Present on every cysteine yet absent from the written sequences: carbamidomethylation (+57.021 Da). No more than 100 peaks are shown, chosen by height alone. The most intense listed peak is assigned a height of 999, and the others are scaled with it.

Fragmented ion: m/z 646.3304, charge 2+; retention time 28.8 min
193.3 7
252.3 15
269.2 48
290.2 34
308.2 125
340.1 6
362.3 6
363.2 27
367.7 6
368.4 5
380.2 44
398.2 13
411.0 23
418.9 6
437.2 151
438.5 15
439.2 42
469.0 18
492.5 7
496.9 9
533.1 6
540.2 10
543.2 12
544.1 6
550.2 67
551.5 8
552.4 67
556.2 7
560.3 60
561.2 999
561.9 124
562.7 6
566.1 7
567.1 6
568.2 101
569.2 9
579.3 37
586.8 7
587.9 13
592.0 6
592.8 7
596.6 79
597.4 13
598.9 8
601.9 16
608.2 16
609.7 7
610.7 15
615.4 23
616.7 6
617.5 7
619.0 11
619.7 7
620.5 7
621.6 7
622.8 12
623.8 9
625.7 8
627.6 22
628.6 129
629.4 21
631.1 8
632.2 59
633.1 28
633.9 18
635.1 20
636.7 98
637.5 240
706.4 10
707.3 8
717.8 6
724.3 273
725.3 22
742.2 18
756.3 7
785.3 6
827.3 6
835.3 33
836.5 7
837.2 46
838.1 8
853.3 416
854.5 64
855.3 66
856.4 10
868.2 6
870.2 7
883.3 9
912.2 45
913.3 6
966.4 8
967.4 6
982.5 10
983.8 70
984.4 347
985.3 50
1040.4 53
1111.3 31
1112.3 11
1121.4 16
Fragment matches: 308.2 b3, 380.2 y3, 437.2 y4, 439.2 b4, 561.2 y10 2+, 568.2 b5, 569.2 b5 M+1, 637.5 parent-H2O 2+, 724.3 y7, 725.3 y7 M+1, 835.3 y8-H2O, 836.5 y8-H2O M+1, 837.2 b8-H2O, 838.1 b8-H2O M+1, 853.3 y8, 854.5 y8 M+1, 855.3 b8, 856.4 b8 M+1, 912.2 b9, 913.3 b9 M+1, 984.4 y9, 985.3 y9 M+1, 1040.4 b10, 1111.3 b11, 1112.3 b11 M+1
Ranking: {"VAHMESSLGQAR[Label:13C(6)]": "99%"}
Mods: a heavy SILAC label on R12; Elemental formula: C46[13C]6H88N18O18S; Monoisotopic mass: 1290.6446 Da; Precursor mass error: +1.3 ppm; Bond coverage: 8 of 11; Protein match: Nestin (Nes, Q6P5H2); Residues: 198-209; Measured neutral mass: 1290.646 Da; Order not shown by the fragments: V1-A2, S6-L8

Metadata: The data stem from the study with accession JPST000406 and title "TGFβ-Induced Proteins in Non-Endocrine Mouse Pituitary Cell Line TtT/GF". The origin of the sample is Mus musculus. The sample: strain: TtT/GF; material: cultured cells; silac mix: vehicle (light) and TGFβ (heavy); fraction: fraction 15. Proteins were proteolysed with trypsin. Mass spectrometer used: LTQ Orbitrap. Fragment m/z values are accurate only to about 0.5.